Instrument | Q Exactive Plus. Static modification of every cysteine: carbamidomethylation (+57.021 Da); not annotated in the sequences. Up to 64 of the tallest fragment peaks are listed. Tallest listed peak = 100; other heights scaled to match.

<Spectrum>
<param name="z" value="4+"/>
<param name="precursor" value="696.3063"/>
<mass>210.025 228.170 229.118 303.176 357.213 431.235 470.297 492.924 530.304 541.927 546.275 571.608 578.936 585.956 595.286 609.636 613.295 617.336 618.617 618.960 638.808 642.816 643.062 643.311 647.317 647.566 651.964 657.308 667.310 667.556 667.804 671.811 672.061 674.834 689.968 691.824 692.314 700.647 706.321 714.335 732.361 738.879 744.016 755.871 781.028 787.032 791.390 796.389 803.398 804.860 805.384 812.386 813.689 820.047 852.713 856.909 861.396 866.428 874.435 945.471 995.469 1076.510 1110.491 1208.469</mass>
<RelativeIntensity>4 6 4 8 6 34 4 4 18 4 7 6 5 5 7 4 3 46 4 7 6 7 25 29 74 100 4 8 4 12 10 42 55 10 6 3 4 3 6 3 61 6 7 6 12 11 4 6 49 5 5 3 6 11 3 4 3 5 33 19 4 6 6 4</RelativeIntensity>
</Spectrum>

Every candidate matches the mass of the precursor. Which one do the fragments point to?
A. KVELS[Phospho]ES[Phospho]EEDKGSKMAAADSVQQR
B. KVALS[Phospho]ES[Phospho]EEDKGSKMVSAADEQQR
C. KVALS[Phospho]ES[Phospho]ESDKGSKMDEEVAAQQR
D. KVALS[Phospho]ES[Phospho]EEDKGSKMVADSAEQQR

Final answer: A, KVELS[Phospho]ES[Phospho]EEDKGSKMAAADSVQQR.

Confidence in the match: very high, 98%
Labelled peaks: y2 (303.176), y3 (431.235), y4 (530.304), y5 (617.336), y6 (732.361), y7 (803.398), y8 (874.435), y9 (945.471), y10 (1076.510), y13++ (674.834), y14++ (738.879), y14+++ (492.924), y15++ (796.389), b2 (228.170), b3 (357.213), b4 (470.297), b10-H3PO4 (1208.469), b14-H3PO4++ (804.860), prec-H3PO4++++ (671.811), internal VE (229.118), prec-H3PO4++++ 13C (672.061)